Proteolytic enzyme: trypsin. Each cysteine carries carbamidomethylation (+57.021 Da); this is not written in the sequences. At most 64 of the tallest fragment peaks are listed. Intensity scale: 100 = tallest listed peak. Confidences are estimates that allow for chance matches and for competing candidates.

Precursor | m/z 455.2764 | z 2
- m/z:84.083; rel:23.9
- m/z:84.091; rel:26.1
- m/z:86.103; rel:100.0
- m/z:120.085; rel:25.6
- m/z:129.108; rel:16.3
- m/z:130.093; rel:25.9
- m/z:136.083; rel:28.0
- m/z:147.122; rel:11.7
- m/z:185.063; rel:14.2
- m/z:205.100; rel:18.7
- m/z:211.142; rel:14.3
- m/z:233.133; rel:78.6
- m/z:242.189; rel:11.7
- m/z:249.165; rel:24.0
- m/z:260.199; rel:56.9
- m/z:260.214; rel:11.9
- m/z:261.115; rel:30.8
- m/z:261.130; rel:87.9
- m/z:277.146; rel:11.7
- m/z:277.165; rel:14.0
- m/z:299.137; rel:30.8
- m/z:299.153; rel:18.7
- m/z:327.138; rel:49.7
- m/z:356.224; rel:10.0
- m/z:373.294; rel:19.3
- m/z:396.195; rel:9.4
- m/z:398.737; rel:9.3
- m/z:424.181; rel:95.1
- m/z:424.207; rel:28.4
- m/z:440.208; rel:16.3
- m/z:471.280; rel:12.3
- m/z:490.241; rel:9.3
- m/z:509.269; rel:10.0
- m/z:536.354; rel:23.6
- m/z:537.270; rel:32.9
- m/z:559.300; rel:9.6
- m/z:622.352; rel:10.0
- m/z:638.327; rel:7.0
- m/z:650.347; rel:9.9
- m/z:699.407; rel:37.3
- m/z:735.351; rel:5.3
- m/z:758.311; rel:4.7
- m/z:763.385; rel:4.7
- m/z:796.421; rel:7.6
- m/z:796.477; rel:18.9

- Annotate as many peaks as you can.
  y2+ +LK: 260.20
y3+ +I: 373.29
y4+ +Y: 536.35
y5+ +Y: 699.41
y6+ +P: 796.48
y6++: 398.74
b2+ +IP: 211.14
b4+ +YY: 537.27
b5+ +I: 650.35
y2-H2O+: 242.19
K-NH3 immonium: 84.08

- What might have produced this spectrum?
  IPYYILK 0.99

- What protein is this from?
  Chorismate dehydratase (mqnA, A0A1Q9J9N7, Helicobacter pylori), residues 171 to 177.

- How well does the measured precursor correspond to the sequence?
  By calculation the m/z is 455.2758, which means an error of +1.2 ppm.

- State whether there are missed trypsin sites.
  No missed cleavages.